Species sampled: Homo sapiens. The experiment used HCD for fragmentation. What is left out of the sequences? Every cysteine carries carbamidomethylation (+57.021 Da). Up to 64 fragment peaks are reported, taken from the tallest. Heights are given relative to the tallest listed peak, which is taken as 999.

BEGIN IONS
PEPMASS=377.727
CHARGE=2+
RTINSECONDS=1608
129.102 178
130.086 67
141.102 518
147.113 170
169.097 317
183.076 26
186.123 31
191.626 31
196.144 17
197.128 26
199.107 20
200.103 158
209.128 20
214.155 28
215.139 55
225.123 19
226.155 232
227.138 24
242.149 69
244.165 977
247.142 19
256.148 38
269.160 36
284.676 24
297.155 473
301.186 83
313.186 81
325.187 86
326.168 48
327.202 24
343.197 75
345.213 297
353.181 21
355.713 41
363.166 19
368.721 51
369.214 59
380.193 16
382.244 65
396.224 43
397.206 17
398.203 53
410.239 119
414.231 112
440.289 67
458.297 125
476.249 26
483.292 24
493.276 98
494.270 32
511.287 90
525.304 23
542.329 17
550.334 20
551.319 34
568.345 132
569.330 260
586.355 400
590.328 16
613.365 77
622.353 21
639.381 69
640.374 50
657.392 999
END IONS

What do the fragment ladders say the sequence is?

The precursor is at m/z 377.727, its charge is 2+, and its neutral mass is 753.439 Da.

y ions in order from the C-terminus, measured from water plus a proton (19.018):
y1 147.113: +128.095 = K
y2 244.165: +97.052 = P
y3 345.213: +101.048 = T
y4 458.297: +113.084 = L/I
y5 586.355: +128.058 = Q
y6 657.392: +71.037 = A
Spacing between the final y ion and MH+: 97.05 = P

In the b series, reading runs from the N-terminus and begins at a proton (1.007):
b2 169.097: +168.090 = tentatively A + P, order unknown
b3 297.155: +128.058 = Q
b4 410.239: +113.084 = L/I
b5 511.287: +101.048 = T
From the final b ion to the full peptide (MH+, water subtracted): 225.15 = tentatively K + P, order unknown

The match is the peptide PAQITPK. Its calculated mass is 753.438 Da. Telling L from I takes more than these masses.

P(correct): 99%
Ions assigned:
657.392,y6
244.165,y2
141.102,a2
297.155,b3
586.355,y5
169.097,b2
345.213,y3
569.330,y5-NH3
226.155,y2-H2O
129.102,y1-H2O
147.113,y1
200.103,int AQ
568.345,y5-H2O
458.297,y4
410.239,b4
414.231,int AQIT
493.276,b5-H2O
511.287,b5
325.187,int QIT-H2O
313.186,int AQI
343.197,int QIT
639.381,y6-H2O
242.149,int QI
440.289,y4-H2O
130.086,y1-NH3
382.244,a4
369.214,precursor-NH3++
215.139,int IT
368.721,precursor-H2O++
269.160,a3
214.155,int QI-CO
197.128,int IT-H2O
284.676,y5-H2O++
227.138,y2-NH3
483.292,a5
327.202,y3-H2O
199.107,int TP
590.328,b6-H2O